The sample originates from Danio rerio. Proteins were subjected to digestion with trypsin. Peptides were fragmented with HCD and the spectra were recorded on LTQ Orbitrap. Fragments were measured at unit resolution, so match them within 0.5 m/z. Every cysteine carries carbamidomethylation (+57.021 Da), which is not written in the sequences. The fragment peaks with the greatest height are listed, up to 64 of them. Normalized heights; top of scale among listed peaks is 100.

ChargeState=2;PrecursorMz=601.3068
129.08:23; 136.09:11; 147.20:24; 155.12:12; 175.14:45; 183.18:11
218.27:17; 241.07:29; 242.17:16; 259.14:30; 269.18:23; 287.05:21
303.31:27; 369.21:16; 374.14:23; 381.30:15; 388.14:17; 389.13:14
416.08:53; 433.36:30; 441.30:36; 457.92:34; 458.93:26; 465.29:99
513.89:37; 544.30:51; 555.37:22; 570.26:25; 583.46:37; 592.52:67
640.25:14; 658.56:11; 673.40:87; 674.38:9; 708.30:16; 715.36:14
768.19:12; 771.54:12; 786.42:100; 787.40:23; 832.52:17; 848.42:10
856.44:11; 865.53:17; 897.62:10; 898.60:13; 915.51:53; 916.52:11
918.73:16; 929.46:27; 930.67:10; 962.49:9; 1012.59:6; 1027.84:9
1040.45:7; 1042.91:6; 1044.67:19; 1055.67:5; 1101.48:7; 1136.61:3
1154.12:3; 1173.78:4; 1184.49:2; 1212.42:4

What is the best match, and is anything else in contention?
[+42.0106]-DEEIEQIKR
Confidence in the match: 85%

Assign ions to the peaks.
y1 at 175.14 | y2 at 303.31 | y4 at 544.30 | y5 at 673.40 | y6 at 786.42 | y7 at 915.51 | y8 at 1044.67 | b2 at 287.05 | b3 at 416.08 | b5-H2O at 640.25 | b6-H2O at 768.19 | a2 at 259.14 | a3 at 388.14 | prec-H2O 2+ at 592.52 | y5 isotope at 674.38 | y6 isotope at 787.40 | y7 isotope at 916.52

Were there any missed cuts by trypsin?
1, after K8.

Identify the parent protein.
Myosin heavy chain, fast skeletal muscle (zgc:66156, A0AB32TF38), residues 1583 to 1591; the same sequence is also encoded elsewhere (other genes: 9).

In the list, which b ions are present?
b2 and b3.